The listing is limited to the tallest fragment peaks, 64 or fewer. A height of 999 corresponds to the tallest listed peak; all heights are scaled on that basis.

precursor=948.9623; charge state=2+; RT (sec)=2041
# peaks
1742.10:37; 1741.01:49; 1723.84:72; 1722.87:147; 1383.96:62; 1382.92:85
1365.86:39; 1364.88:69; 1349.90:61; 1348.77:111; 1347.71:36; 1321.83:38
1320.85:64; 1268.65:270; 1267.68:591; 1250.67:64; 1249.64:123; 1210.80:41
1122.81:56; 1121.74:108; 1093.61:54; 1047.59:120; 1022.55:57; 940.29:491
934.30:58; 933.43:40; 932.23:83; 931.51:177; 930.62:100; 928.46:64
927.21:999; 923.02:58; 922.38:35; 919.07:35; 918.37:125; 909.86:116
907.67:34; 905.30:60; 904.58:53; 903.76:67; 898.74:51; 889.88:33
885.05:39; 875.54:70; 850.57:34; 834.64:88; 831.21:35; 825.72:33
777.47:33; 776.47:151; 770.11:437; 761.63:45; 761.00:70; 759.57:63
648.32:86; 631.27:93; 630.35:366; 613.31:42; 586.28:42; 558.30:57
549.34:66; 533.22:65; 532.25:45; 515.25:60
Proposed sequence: TQERDGYTAVQVSTGER (very strong)
PTMs: none
Chemical formula: C77H125N25O31
Mass error: +6.7 ppm
Intensity explained: 58%
Source protein: Large ribosomal subunit protein uL3 (rplC, A0A1E7YTU7)
Location: 40-56
Species: Acidithiobacillus caldus
Interpreted peaks:
b4 515.25
y5-NH3 532.25
y5 549.34
b5-NH3 613.31
b5 630.35
b5 iso1 631.27
y6 648.32
y14++ 770.11
y7 776.47
y7 iso1 777.47
y15++ 834.64
b7 850.57
y8 875.54
y16++ 898.74
precursor-H2O++ 940.29
b9 1022.55
y10 1047.59
a10 1093.61
b10 1121.74
b10 iso1 1122.81
y11 1210.80
b11 1249.64
y12 1267.68
y12 iso1 1268.65
b12 1348.77
b12 iso1 1349.90
y13 1382.92
y13 iso1 1383.96
b16 1722.87
b16 iso1 1723.84

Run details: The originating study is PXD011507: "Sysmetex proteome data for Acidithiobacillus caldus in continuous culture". The sample analysed here came from Acidithiobacillus caldus. Reference proteome of the acidophilic sulfur-oxidising bacterium Acidithiobacillus caldus grown axenically in continuous culture, part of a biomining project studying planktonic and biofilm cells of single and mixed acidophile cultures on chalcopyrite. Sample details: strain: DSM 8584; genome: GCF_000175575.2; setting: axenic continuous culture, 38 °C; medium: Mackintosh basal salt medium with 5 mM potassium tetrathionate, pH 2.0. Digestion was done with trypsin. The peptide ions were fragmented by CID; the mass spectrometer was LTQ Orbitrap Elite. Expect fragment mass errors of up to 0.5 m/z.